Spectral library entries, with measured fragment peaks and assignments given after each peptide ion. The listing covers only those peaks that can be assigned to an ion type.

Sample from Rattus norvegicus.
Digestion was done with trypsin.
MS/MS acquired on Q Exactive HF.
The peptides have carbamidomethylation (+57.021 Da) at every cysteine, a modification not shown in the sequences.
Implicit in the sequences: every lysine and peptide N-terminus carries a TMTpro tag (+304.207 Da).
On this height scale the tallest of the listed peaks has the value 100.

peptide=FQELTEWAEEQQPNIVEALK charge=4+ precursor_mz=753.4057
[120.081,16] F immonium
[159.092,65] W immonium
[173.092,3] internal AE-28
[184.108,4] internal PN-28
[200.140,3] internal NI-28
[201.087,8] internal AE
[201.124,4] internal VE-28
[212.103,27] internal PN
[213.087,4] internal TE-18
[228.134,3] internal NI
[229.118,6] internal VE
[231.098,4] internal TE
[240.098,9] internal QE-18
[257.123,11] internal QQ
[258.108,6] internal QE
[305.215,7] cleaved tag
[325.188,20] internal PNI
[330.130,3] internal AEE
[368.156,5] internal EQQ-18
[386.166,3] internal EQQ
[387.169,6] internal EWA
[424.255,7] internal PNIV
[451.320,93] y1
[452.283,11] b1
[458.188,3] internal AEEQ
[516.209,3] internal EWAE
[553.298,5] internal PNIVE
[564.404,45] y2
[580.342,21] b2
[624.335,4] internal PNIVEA
[635.442,40] y3
[681.393,3] a3
[709.385,65] b3
[746.474,8] y4-18
[764.484,51] y4
[794.477,3] a4
[822.468,42] b4
[863.552,30] y5
[905.506,38] b5-18
[923.516,35] b5
[976.637,4] y6
[1024.566,4] a6
[1034.549,33] b6-18
[1052.559,100] b6
[1187.733,26] y8
[1210.646,6] a7
[1220.627,3] b7-18
[1238.639,27] b7
[1291.661,4] b8-18
[1297.774,5] y9-18
[1309.676,20] b8
[1438.717,7] b9
[1567.761,5] b10
[1695.822,3] b11
[1823.875,6] b12
How sure: firm

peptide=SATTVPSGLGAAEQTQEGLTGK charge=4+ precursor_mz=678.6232
[143.118,3] internal GL-28
[157.097,3] internal PS-28
[159.076,1] internal TG
[167.081,5] internal PS-18
[171.113,1] internal GL
[185.092,4] internal PS
[201.087,3] internal AE
[212.103,3] internal QT-18
[224.103,11] internal PSG-18
[230.114,6] internal QT
[240.098,3] internal EQ-18
[242.113,10] internal PSG
[258.108,6] internal EQ
[272.160,2] internal GLT
[305.214,3] cleaved tag
[315.130,2] internal QEG
[329.145,5] internal AEQ
[341.145,2] internal EQT-18
[355.198,6] internal PSGL
[359.157,2] internal EQT
[392.246,5] b1
[412.219,6] internal PSGLG
[416.178,1] internal TQEG
[451.320,17] y1
[463.283,7] b2
[483.256,11] internal PSGLGA
[508.341,72] y2
[546.320,7] b3-18
[564.331,14] b3
[591.379,2] y3-18
[609.389,72] y3
[637.383,4] a4
[647.368,57] b4-18
[665.378,69] b4
[704.464,2] y4-18
[722.474,8] y4
[736.451,12] a5
[746.436,35] b5-18
[761.484,9] y5-18
[764.447,100] b5
[779.494,30] y5
[890.526,6] y6-18
[908.536,13] y6
[948.534,2] b7
[1005.553,8] b8
[1018.579,2] y7-18
[1019.569,3] y7-17
[1036.595,5] y7
[1118.635,7] b9
[1137.643,6] y8
[1175.660,3] b10
[1228.684,2] b11-18
[1246.696,3] b11
[1265.705,3] y9
[1394.742,2] y10
[1446.771,2] b13
[1930.019,6] y17-18
[1948.026,6] y17
How sure: firm

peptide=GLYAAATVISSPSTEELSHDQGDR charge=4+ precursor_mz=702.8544
[110.071,4] H immonium
[115.087,2] internal AA-28
[136.076,12] Y immonium
[143.082,2] internal AA
[155.082,4] internal AT-18
[157.097,5] internal SP-28
[173.092,2] internal AT
[173.128,8] internal TV-28
[175.119,9] y1
[183.113,3] internal TV-18
[185.092,5] internal SP
[185.165,4] internal VI-28
[201.123,7] internal TV
[213.160,2] internal VI
[305.214,2] cleaved tag
[347.167,3] y3
[362.236,3] b1
[415.182,3] internal PSTE
[447.325,2] a2
[458.199,2] y4-17
[475.226,18] y4
[475.320,18] b2
[544.225,4] internal PSTEE
[590.253,10] y5
[610.388,3] a3
[638.383,47] b3
[657.310,2] internal PSTEEL
[681.426,3] a4
[709.420,100] b4
[726.821,5] y13-18^2
[727.313,19] y6
[752.463,2] a5
[780.458,59] b5
[813.852,2] y15-18^2
[814.344,40] y7
[851.495,24] b6
[927.427,22] y8
[934.532,49] b7-18
[952.542,14] b7
[1033.600,10] b8-18
[1038.456,3] y9-18
[1056.470,21] y9
[1167.499,3] y10-18
[1185.513,18] y10
[1268.549,5] y11-18
[1286.561,20] y11
[1355.578,5] y12-18
[1373.593,23] y12
[1452.629,2] y13-18
[1470.646,79] y13
[1539.666,8] y14-18
[1557.678,24] y14
[1644.710,28] y15
[1739.782,3] y16-18
[1757.792,14] y16
[1856.856,3] y17
How sure: firm

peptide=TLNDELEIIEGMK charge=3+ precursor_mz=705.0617
[187.071,1] internal EG
[199.180,4] internal II-28
[215.139,6] internal EL-28
[225.123,1] internal EL-18
[227.175,2] internal II
[230.077,1] internal ND
[243.134,13] internal EL
[245.077,4] internal DE
[300.155,3] internal IEG
[305.214,5] cleaved tag
[356.218,1] internal LEI
[359.120,1] internal NDE
[406.262,6] b1
[451.320,32] y1
[501.335,1] b2-18
[519.346,8] b2
[582.360,14] y2
[633.390,11] b3
[639.382,46] y3
[731.389,1] b4-17
[748.416,32] b4
[750.414,7] y4-18
[768.424,32] y4
[849.463,3] a5
[859.451,1] b5-18
[860.431,3] b5-17
[877.458,100] b5
[881.508,15] y5
[962.549,2] a6
[990.543,30] b6
[994.593,3] y6
[1091.591,4] a7
[1101.575,1] b7-18
[1102.560,1] b7-17
[1119.586,77] b7
[1214.651,1] b8-18
[1232.670,12] b8
How sure: firm

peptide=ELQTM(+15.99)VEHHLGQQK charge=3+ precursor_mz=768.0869
[110.071,73] H immonium
[305.214,11] cleaved tag
[434.257,20] b1
[451.320,24] y1
[547.343,13] b2
[562.351,5] y2-17
[579.378,20] y2
[675.399,20] b3
[690.411,4] y3-17
[707.437,9] y3
[747.430,8] y4-17
[748.453,4] a4
[758.436,9] b4-18
[764.458,100] y4
[776.447,19] b4
[859.480,18] b5-64
[877.542,76] y5
[905.471,10] b5-18
[923.482,14] b5
[958.554,15] b6-64
[1014.601,75] y6
[1022.550,14] b6
[1087.596,45] b7-64
[1151.660,22] y7
[1224.655,47] b8-64
[1260.657,19] a8
[1280.703,8] y8
[1288.653,40] b8
[1361.713,36] b9-64
[1397.716,31] a9
[1425.711,27] b9
[1474.799,18] b10-64
[1531.819,8] b11-64
[1538.794,10] b10
[1563.855,7] y11-64
[1595.816,4] b11
[1659.875,9] b12-64
[1723.872,6] b12
[1787.933,10] b13-64
[1851.927,6] b13
How sure: firm

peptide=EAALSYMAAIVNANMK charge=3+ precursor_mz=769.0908
[136.076,66] Y immonium
[157.133,3] internal AL-28
[158.092,2] internal NA-28
[175.090,1] internal MA-28
[185.128,2] internal AL
[185.165,2] internal IV-28
[186.087,4] internal NA
[203.085,3] internal MA
[213.160,2] internal IV
[214.118,3] internal VN
[274.122,4] internal MAA
[285.156,2] internal VNA
[295.111,3] internal YM
[300.131,2] internal NAN
[305.214,7] cleaved tag
[366.148,3] internal YMA
[382.143,1] internal SYM
[434.257,4] b1
[451.320,38] y1
[453.181,2] internal SYMA
[505.294,5] b2
[576.331,17] b3
[582.360,21] y2
[661.419,2] a4
[679.377,5] y3-17
[689.415,26] b4
[696.403,30] y3
[750.413,2] y4-17
[758.436,94] b5-18
[767.441,21] y4
[776.447,57] b5
[864.456,11] y5-17
[881.482,38] y5
[911.515,7] a6
[921.499,100] b6-18
[939.510,88] b6
[963.525,9] y6-17
[980.551,24] y6
[1070.551,58] b7
[1076.612,2] y7-17
[1093.635,5] y7
[1141.587,53] b8
[1147.646,2] y8-17
[1164.677,2] y8
[1212.625,38] b9
[1325.706,3] b10
[1609.856,5] b13
How sure: firm